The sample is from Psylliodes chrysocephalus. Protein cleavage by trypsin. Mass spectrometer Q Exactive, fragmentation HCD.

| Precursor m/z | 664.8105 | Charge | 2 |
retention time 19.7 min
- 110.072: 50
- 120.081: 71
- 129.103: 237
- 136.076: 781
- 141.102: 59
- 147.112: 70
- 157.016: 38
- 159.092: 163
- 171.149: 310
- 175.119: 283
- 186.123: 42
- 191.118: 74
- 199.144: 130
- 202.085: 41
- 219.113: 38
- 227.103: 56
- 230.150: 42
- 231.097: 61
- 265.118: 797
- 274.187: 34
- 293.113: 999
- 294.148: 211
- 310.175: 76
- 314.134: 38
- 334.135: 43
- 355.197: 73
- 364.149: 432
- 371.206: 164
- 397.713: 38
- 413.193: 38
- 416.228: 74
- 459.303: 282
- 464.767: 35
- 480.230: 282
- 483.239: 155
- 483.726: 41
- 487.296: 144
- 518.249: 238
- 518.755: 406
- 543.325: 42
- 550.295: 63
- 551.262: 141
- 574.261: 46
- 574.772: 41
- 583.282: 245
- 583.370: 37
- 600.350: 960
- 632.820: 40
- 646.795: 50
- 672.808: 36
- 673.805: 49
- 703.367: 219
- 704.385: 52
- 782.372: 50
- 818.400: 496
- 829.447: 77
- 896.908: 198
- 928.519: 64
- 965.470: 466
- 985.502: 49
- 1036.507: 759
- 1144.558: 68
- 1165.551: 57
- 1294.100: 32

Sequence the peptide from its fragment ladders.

The precursor is at m/z 664.8105, its charge is 2+, and its neutral mass is 1327.606 Da.

y ladder from the C-terminus, baseline water + proton = 19.018:
y1 175.119: +156.101 = R
y2 274.187: +99.068 = V
y4 459.303: +185.116 = possibly G + K (order not shown)
y6 703.367: +244.064 = possibly D + E (order not shown)
y7 818.400: +115.033 = D
y8 965.470: +147.070 = F
y9 1036.507: +71.037 = A
y10 1165.551: +129.044 = E
Remaining mass between the last y ion and MH+: 163.06 = Y

b-ion series, N-terminus onward, starting at 1.007 (a proton):
b2 293.113: +292.106 = possibly E + Y (order not shown)
b3 364.149: +71.036 = A

These singly charged ions give only part of the sequence: YEAFD<gap 244.064><gap 185.116>VR.

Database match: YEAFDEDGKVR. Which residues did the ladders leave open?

244.064: ED, 244.070 by calculation
185.116: GK, 185.116 by calculation
Total: 1327.604 Da calculated, 1327.606 Da from the precursor.

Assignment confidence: firm, 99%
Annotated peaks: immonium F (120.081) | immonium Y (136.076) | y1 (175.119) | internal GK (186.123) | internal AF-28 (191.118) | internal AF (219.113) | a2 (265.118) | y2 (274.187) | b2 (293.113) | b3 (364.149) | y4 (459.303) | y8(2+) (483.239) | y9(2+) (518.755) | y10(2+) (583.282) | y6 (703.367) | y7 (818.400) | y8 (965.470) | y9 (1036.507) | y10 (1165.551)